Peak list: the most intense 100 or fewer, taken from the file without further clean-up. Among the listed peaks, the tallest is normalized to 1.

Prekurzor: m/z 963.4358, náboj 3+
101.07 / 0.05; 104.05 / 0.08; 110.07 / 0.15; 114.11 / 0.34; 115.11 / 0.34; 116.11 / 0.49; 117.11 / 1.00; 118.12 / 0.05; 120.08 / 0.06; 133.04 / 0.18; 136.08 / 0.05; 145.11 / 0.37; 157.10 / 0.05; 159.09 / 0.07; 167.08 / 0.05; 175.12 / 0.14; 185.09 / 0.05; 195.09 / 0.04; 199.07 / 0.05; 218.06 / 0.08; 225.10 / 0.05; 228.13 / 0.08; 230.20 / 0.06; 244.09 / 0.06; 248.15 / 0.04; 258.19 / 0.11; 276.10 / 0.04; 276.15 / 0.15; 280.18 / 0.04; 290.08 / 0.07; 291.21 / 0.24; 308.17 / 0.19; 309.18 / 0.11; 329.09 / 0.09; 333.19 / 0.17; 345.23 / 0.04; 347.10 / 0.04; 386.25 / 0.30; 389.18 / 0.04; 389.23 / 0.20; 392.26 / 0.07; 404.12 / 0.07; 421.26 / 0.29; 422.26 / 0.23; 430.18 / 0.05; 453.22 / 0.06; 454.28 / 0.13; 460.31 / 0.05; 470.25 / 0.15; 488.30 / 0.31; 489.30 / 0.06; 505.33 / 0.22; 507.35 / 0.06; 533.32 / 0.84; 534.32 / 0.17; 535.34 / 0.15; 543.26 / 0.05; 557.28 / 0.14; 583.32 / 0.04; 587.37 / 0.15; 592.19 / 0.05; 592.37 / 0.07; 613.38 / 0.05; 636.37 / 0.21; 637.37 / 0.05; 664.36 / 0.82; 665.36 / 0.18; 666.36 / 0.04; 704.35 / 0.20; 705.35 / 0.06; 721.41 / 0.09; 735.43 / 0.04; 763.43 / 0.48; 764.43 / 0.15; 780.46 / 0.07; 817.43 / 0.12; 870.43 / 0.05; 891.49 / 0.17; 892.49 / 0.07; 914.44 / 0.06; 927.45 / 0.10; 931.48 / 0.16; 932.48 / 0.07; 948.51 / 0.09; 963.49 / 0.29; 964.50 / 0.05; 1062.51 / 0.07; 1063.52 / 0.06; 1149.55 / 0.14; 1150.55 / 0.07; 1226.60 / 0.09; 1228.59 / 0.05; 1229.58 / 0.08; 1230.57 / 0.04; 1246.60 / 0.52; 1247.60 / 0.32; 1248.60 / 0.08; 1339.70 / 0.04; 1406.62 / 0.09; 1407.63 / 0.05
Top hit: [iTRAQ4plex]-LQFMVQGC[Carbamidomethyl]ENMC[Carbamidomethyl]PSMNLFSHGTR (prob. 99%)
Modified residues: an iTRAQ 4-plex tag on the N-terminus, carbamidomethylation on C8 and carbamidomethylation on C12; Calculated mass: 2887.2818 Da; Mass error: +1.3 ppm; Share of listed intensity explained: 74%; Bond coverage: 18 of 22; Protein: Acrosomal protein SP-10 (Acrv1, P50289); Species: Mus musculus; Precursor neutral mass: 2887.286 Da
Peak assignments: 117.11 reporter, 533.32 b3, 664.36 b4, 1246.60 y11, 116.11 reporter, 763.43 b5, 145.11 whole tag, 114.11 reporter, 115.11 reporter, 1247.60 y11 M+1, 386.25 b2, 505.33 a3, 636.37 a4, 704.35 y6, 133.04 immonium C(cam), 665.36 b4 M+1, 333.19 y3, 534.32 b3 M+1, 891.49 b6, 931.48 y8, 470.25 y4, 764.43 b5 M+1, 110.07 immonium H, 557.28 y5, 1149.55 y10, 175.12 y1, 817.43 y7, 258.19 b1, 329.09 int. GC[Carbamidomethyl]E-H2O, 1406.62 y12, 948.51 b7, 104.05 immonium M, 1248.60 y11 M+2, 218.06 int. GC[Carbamidomethyl], 1229.58 y11-NH3, 228.13 int. VQ, 290.08 int. C[Carbamidomethyl]E, 1062.51 y9, 932.48 y8 M+1, 892.49 b6 M+1, 1150.55 y10 M+1, 404.12 int. C[Carbamidomethyl]EN, 914.44 y8-NH3, 705.35 y6 M+1, 230.20 a1, 120.08 immonium F, 1063.52 y9 M+1, 244.09 int. EN, 453.22 y4-NH3, 430.18 int. PSMN, 118.12 reporter M+1, 543.26 int. PSMNL, 185.09 int. PS, 225.10 int. SH, 101.07 immonium Q, 1407.63 y12 M+1, 1228.59 y11-H2O, 167.08 int. PS-H2O, 637.37 a4 M+1, 157.10 int. PS-CO, 666.36 b4 M+2, 195.09 int. HG, 347.10 int. GC[Carbamidomethyl]E, 735.43 a5

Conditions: Sample origin: Mus musculus. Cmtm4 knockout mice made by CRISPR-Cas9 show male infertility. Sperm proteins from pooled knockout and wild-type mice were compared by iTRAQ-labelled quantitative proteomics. Proteins were subjected to digestion with trypsin. The mass spectrometer was Q Exactive.